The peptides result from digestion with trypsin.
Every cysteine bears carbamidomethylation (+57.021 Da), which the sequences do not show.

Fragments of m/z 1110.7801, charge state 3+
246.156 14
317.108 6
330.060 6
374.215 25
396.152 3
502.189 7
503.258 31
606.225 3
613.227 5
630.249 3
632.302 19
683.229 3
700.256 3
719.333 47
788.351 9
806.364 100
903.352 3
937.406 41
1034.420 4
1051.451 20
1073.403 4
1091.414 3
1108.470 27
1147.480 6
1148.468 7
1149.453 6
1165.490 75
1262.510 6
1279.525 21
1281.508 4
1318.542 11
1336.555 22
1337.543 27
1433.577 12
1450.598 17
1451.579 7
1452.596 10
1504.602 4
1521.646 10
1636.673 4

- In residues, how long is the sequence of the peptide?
  Number of residues: 34.

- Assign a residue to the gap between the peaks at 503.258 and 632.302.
  A gap of 129.044 fits glutamate (E), residue mass 129.043.

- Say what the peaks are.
  y7	806.364
y11	1165.490
y6	719.333
y8	937.406
y4	503.258
y10	1108.470
y3	374.215
y13	1336.555
y12	1279.525
y9	1051.451
y5	632.302
y14	1450.598
y2	246.156
y14-NH3	1433.577
y13-H2O	1318.542
y15	1521.646
y7-H2O	788.351
b5	502.189
y11-NH3	1148.468
y12-NH3	1262.510
y11-H2O	1147.480
SND internal	317.108
b6-NH3	613.227
y15-NH3	1504.602
b11-H2O	1073.403
y16	1636.673
y9-NH3	1034.420
b9	903.352
b7-NH3	700.256
b6	630.249
b11	1091.414

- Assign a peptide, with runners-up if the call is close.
  NASNDQSGEGMLGAGTGM[Oxidation]DANGNGGNMSSEEQAR, 90%; or NASNDQSGEGM[Oxidation]LGAGTGMDANGNGGNMSSEEQAR, 5%

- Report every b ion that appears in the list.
  b5, b6, b9 and b11.

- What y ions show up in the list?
  y2, y3, y4, y5, y6, y7, y8, y9, y10, y11, y12, y13, y14, y15 and y16.

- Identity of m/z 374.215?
  For m/z 374.215, the assignment is y3: the last 3 residues (QAR), charge 1+.

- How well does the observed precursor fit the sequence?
  The theoretical value, m/z 1110.7811, yields a relative error of -0.9 ppm.